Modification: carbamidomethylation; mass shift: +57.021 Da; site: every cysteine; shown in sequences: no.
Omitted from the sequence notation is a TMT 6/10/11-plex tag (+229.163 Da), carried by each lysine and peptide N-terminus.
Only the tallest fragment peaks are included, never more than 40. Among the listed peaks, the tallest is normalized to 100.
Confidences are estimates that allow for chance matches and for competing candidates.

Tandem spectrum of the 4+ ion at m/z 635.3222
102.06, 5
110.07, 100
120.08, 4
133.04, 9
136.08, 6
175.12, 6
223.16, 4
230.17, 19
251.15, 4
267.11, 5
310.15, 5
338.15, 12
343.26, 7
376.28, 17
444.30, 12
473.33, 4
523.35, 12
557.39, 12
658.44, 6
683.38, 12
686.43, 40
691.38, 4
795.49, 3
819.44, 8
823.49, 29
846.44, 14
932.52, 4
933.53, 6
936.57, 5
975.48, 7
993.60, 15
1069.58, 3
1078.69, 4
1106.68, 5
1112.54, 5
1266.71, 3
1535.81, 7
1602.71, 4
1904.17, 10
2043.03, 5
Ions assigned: y1 (376.28) | y2 (523.35) | y3 (683.38) | y4 (846.44) | y5 (975.48) | y6 (1112.54) | y10 (1602.71) | b1 (343.26) | b2 (444.30) | b3 (557.39) | b4 (686.43) | b5 (823.49) | b6 (936.57) | b7 (993.60) | b8 (1106.68) | b9 (1266.71) | a4 (658.44) | a5 (795.49) | a8 (1078.69) | HL-CO internal (223.16) | HL internal (251.15) | EH internal (267.11) | E immonium (102.06) | H immonium (110.07) | F immonium (120.08) | C(cam) immonium (133.04) | Y immonium (136.08) | tag ion (230.17)
Candidate: ITLEHLGICCHEYCFK
Match probability: 99%
Modified residues: only the fixed ones
Theoretical neutral mass: 2537.2635 Da
Mass error: -1.5 ppm
Matched intensity: 83%
Bond coverage: 15 of 15
Source protein: Zinc finger protein 185 (ZNF185, O15231)
Stretches of unproven order: none

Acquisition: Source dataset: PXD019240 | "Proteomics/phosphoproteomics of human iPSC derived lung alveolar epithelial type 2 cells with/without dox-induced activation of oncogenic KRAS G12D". Sample from Homo sapiens. The sample: strain: iPSC line with NKX2-1 GFP and SFTPC tdTomato reporters; material: iPSC-derived alveolar epithelial type 2 cells; genotype: doxycycline-inducible KRAS G12D in AAVS1; extract: whole proteome; tmt mix: doxycycline vs vehicle. Digestion: trypsin. Run on Q Exactive HF-X. Fragment m/z values are singly charged equivalents where a charge could be assigned, and as recorded otherwise.